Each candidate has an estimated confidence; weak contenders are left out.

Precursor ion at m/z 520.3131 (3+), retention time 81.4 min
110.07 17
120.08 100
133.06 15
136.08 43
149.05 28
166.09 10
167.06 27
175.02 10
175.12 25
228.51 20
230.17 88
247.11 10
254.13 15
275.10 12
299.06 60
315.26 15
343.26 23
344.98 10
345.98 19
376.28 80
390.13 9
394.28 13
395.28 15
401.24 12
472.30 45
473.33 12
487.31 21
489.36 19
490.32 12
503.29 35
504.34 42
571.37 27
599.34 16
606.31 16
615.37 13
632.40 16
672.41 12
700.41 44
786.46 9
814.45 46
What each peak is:
ion	m/z
cleaved tag	230.17
a1	315.26
b1	343.26
y1	376.28
b2	472.30
y2-NH3	487.31
y2	504.34
b3	571.37
y3-NH3	615.37
y3	632.40
a4	672.41
b4	700.41
a5	786.46
b5	814.45
Best hit: [+229.1629]-LEVENLQQK[+229.1629]
Conf.: 99%
Mods: a TMT 6/10/11-plex tag on the N-terminus and a TMT 6/10/11-plex tag on K9 | Elemental formula: C63[13C]8H121N15[15N]2O21 | Precursor error: +2.7 ppm | Share of listed intensity explained: 45% | Backbone bonds with an ion: 8 of 8 | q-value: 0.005 | Protein: Glycerophosphocholine acyltransferase 1 (GPC1, P48236) | Protein positions: 385-393 | Species: Saccharomyces cerevisiae | Measured neutral mass: 1557.917 Da

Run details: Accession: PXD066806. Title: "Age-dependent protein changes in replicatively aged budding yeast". The sample analysed here came from Saccharomyces cerevisiae. Sample conditions: strain: BY4743 (diploid); material: isolated nuclei. Digest: trypsin. Which instrument? Q Exactive.